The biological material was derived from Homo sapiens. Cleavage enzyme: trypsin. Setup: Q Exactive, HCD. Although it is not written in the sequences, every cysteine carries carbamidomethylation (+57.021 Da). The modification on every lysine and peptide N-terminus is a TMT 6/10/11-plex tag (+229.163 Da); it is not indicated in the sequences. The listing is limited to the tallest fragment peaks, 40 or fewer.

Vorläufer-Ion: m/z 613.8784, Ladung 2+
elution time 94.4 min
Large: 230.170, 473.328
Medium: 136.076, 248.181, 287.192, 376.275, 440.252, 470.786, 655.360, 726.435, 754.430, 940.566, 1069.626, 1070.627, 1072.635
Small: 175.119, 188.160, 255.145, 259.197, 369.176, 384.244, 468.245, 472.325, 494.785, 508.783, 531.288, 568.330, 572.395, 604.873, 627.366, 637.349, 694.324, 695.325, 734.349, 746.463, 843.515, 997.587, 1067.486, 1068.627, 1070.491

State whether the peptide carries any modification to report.
No, nothing to report.

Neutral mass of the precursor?
1225.742 Da, from (m/z − 1.00728) × 2.

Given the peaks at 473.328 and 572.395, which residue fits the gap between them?
A gap of 99.067 fits valine (V), residue mass 99.068.

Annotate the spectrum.
376.275 (y(1)); 473.328 (y(2)); 572.395 (y(3)); 746.463 (y(5)); 843.515 (y(6)); 940.566 (y(7)); 470.786 (y(7)++); 287.192 (b(1)); 384.244 (b(2)); 568.330 (b(4)); 655.360 (b(5)); 754.430 (b(6)); 637.349 (b(5)-H2O); 259.197 (a(1)); 627.366 (a(5)); 726.435 (a(6)); 604.873 (prec-H2O++); 369.176 (PPSS internal); 468.245 (PPSSV internal); 230.170 (tag ion)

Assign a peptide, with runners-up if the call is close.
GPPSSVPK
Confidence in the match: secure

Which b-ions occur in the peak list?
b1, b2, b4, b5 and b6.

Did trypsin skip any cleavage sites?
It has none.